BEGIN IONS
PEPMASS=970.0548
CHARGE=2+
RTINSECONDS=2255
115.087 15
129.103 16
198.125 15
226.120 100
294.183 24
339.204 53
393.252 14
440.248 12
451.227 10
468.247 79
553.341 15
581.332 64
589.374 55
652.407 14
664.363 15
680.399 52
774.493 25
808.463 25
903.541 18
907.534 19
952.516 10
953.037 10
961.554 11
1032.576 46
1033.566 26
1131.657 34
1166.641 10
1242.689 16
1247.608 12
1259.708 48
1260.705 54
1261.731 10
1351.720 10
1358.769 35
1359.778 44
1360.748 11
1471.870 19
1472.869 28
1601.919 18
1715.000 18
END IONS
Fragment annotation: 294.183 y2 +FK, 393.252 y3 +V, 589.374 y5 +PV, 774.493 y7 +GK, 903.541 y8 +E, 1032.576 y9 +E, 1131.657 y10 +V, 1259.708 y11 +Q, 1358.769 y12 +V, 1471.870 y13 +L, 226.120 b2 +PQ, 339.204 b3 +L, 468.247 b4 +E, 581.332 b5 +L, 680.399 b6 +V, 808.463 b7 +Q, 907.534 b8 +V, 129.103 y1-H2O, 1242.689 y11-NH3, 451.227 b4-NH3, 198.125 a2, 553.341 a5, 652.407 a6, 961.554 parent-NH3^2, 1260.705 y11+i, 1359.778 y12+i, 1472.869 y13+i
Best hit: PQLELVQVEEGKPVVFK
Probability: 0.99
Monoisotopic mass: 1938.0826 Da
Error: +6.4 ppm
Matched intensity: 84%
Bond coverage: 12 of 16
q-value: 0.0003
Neutral mass: 1938.095 Da
Peptide ends: one end was not made by the enzyme
Order not shown by the fragments: P1-Q2, G11-K12, P13-V14, F16-K17

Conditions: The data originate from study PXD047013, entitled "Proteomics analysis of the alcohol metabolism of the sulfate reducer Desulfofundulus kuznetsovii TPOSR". The sample is from Desulfofundulus sp. TPOSR. The peptides result from digestion with trypsin. The instrument was Orbitrap Exploris 480, and the fragmentation method was HCD.